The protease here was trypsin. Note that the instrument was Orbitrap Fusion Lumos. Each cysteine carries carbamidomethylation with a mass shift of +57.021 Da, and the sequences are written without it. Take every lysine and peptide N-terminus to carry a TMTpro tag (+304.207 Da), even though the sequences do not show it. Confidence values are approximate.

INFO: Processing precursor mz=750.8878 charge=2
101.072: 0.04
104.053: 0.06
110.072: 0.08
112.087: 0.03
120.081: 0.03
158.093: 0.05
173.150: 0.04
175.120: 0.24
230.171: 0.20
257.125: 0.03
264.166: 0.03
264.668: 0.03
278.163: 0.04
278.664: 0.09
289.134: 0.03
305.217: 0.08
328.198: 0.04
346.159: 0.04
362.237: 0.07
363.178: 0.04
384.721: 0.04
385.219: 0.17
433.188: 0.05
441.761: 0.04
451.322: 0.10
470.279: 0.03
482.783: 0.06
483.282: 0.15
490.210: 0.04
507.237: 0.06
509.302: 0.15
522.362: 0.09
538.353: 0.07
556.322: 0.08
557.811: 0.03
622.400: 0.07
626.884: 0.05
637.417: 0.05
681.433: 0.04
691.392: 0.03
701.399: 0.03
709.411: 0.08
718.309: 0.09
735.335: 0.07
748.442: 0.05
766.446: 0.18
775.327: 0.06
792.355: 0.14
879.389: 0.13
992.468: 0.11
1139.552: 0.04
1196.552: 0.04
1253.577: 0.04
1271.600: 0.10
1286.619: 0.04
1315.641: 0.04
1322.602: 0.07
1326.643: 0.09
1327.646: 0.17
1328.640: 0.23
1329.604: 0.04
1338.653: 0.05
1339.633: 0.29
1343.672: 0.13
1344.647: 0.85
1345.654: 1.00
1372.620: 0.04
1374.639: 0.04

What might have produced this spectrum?
GFLSGPMGSGMR (0.99)

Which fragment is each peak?
104.053 immonium M
112.087 immonium R-NH3
120.081 immonium F
158.093 y1-NH3
175.120 y1
289.134 y2-NH3
305.217 tag ion
346.159 y3-NH3
362.237 b1
363.178 y3
433.188 y4-NH3
490.210 y5-NH3
507.237 y5
509.302 b2
622.400 b3
681.433 a4
709.411 b4
718.309 y7-NH3
735.335 y7
748.442 b5-H2O
766.446 b5
775.327 y8-NH3
792.355 y8
879.389 y9
992.468 y10
1139.552 y11
1326.643 b11

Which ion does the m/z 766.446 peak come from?
The ion b5 gives the peak at m/z 766.446; it corresponds to the first 5 residues (GFLSG), charge 1+.

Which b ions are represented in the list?
b1, b2, b3, b4, b5 and b11.

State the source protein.
Myelin expression factor 2 (Myef2, Q8C854), residues 495 to 506.